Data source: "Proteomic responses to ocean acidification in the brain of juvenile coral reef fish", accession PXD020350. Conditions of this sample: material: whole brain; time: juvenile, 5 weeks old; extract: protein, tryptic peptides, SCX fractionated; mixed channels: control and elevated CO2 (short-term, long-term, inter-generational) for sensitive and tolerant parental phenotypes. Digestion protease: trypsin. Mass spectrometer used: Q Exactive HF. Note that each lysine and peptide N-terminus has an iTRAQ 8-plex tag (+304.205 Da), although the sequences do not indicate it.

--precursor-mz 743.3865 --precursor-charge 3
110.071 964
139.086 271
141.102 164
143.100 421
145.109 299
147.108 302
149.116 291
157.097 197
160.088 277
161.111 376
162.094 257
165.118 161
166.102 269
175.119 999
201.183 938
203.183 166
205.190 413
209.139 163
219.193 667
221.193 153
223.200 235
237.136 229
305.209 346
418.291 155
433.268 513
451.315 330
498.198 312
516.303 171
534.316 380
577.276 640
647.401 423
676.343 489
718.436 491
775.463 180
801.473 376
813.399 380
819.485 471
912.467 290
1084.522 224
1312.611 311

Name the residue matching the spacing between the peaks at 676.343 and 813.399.
The gap comes to 137.056. The residue that fits is histidine (H), residue mass 137.059.

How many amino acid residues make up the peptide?
18 residues in total.

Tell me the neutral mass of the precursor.
Computed: 2227.138 Da. Method: (m/z − 1.00728) × 3.

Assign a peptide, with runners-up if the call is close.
{"QTLATPPMGDVHVGMVDR": 0.99}

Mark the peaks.
175.12,y1
110.07,immonium H
577.28,y5
433.27,b1
718.44,b4
676.34,y6
819.49,b5
647.40,b3
813.40,y7
534.32,b2
801.47,b5-H2O
305.21,whole tag
498.20,int PPMGD
1312.61,y12
912.47,y8
237.14,int VH
1084.52,y10
157.10,int VG
516.30,b2-H2O
209.14,int VH-CO

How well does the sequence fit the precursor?
From the calculated m/z, 743.3871, an error of -0.9 ppm follows.